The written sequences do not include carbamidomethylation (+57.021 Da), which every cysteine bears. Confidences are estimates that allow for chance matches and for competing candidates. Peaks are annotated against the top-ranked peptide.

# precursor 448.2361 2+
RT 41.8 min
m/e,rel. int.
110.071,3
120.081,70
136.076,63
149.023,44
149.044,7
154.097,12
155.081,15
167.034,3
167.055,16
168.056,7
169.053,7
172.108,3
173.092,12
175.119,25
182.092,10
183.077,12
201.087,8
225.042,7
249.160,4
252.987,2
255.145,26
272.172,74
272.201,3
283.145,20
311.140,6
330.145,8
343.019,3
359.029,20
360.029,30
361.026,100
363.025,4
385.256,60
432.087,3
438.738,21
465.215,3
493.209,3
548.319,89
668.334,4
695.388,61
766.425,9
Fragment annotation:
- immonium F, 120.081
- immonium Y, 136.076
- a2, 173.092
- y1, 175.119
- b2-H2O, 183.077
- b2, 201.087
- y2-NH3, 255.145
- y2, 272.172
- internal FY-CO, 283.145
- internal FY, 311.140
- b3-H2O, 330.145
- y3, 385.256
- b4-H2O, 493.209
- y4, 548.319
- y5, 695.388
- y6, 766.425
Peptide matches:
* Q(+0.98)AFYIPR, almost certain
Error: -2.6 ppm; Matched intensity: 62%; Backbone bonds with an ion: 6 of 6; Protein: Osteomodulin (OMD, Q99983); Position in protein: 294-300; Neutral mass: 894.458 Da; Order not fixed by the main ion series: none

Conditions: Sampled organism(s): Homo sapiens. The enzyme used for digestion was trypsin. The peptide ions were fragmented by HCD.